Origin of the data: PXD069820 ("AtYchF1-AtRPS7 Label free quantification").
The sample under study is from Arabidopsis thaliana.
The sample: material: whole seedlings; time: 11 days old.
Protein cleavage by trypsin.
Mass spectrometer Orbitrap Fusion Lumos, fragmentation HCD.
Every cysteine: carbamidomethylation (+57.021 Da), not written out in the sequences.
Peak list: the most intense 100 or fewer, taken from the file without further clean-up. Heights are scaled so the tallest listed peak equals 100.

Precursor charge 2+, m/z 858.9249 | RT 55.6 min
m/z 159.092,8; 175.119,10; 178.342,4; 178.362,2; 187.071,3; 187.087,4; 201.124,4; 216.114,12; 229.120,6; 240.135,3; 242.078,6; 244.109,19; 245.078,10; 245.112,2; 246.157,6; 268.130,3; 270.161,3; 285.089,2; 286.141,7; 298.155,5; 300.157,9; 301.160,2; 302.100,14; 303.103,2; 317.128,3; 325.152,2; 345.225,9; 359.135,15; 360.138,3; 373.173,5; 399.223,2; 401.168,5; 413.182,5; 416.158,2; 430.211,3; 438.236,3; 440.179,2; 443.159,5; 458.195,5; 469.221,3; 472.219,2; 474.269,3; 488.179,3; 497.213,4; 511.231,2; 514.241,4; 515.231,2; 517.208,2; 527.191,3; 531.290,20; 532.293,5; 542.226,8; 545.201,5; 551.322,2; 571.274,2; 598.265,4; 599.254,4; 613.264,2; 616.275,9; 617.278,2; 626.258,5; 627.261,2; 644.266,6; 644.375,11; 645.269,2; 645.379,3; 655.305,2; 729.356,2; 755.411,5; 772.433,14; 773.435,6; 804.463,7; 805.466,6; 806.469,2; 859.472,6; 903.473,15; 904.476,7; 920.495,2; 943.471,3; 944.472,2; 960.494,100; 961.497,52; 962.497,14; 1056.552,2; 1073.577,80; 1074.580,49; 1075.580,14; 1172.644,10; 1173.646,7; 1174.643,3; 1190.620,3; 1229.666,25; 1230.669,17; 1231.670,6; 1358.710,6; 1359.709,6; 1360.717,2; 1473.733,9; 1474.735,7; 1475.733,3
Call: GWDEGVIGMQIGEVAR (confidence 99%)
Modifications: none
Molecular formula: C74H117N21O24S
Theoretical neutral mass: 1715.8301 Da
Bonds covered: 14 of 15
Protein's organism: Arabidopsis thaliana
Neutral mass: 1715.835 Da
Residues whose order the peaks leave open: G1-W2
Ion assignments: 159.092 = imm. W | 175.119 = y1 | 187.071 = internal EG | 216.114 = a2 | 244.109 = b2 | 245.078 = internal DE | 245.112 = b2 M+1 | 246.157 = y2 | 268.130 = internal EGV-H2O | 286.141 = internal EGV | 302.100 = internal DEG | 303.103 = internal DEG M+1 | 317.128 = internal GMQ | 345.225 = y3 | 359.135 = b3 | 360.138 = b3 M+1 | 401.168 = internal DEGV | 430.211 = internal IGMQ | 474.269 = y4 | 488.179 = b4 | 517.208 = a5 | 527.191 = b5-H2O | 531.290 = y5 | 532.293 = y5 M+1 | 545.201 = b5 | 616.275 = a6 | 617.278 = a6 M+1 | 626.258 = b6-H2O | 627.261 = b6-H2O M+1 | 644.266 = b6 | 644.375 = y6 | 645.269 = b6 M+1 | 645.379 = y6 M+1 | 755.411 = y7-NH3 | 772.433 = y7 | 773.435 = y7 M+1 | 903.473 = y8 | 904.476 = y8 M+1 | 943.471 = y9-NH3 | 944.472 = y9-NH3 M+1 | 960.494 = y9 | 961.497 = y9 M+1 | 962.497 = y9 M+2 | 1056.552 = y10-NH3 | 1073.577 = y10 | 1074.580 = y10 M+1 | 1075.580 = y10 M+2 | 1172.644 = y11 | 1173.646 = y11 M+1 | 1174.643 = y11 M+2 | 1229.666 = y12 | 1230.669 = y12 M+1 | 1231.670 = y12 M+2 | 1358.710 = y13 | 1359.709 = y13 M+1 | 1360.717 = y13 M+2 | 1473.733 = y14 | 1474.735 = y14 M+1 | 1475.733 = y14 M+2
Probable co-eluting peptide: DIAVQGNVDPGVLFGSK/2 at m/z 858.45, with 229.120 = b2 | 300.157 = b3 | 399.223 = b4 | 438.236 = y4 | 551.322 = y5 | 804.463 = y8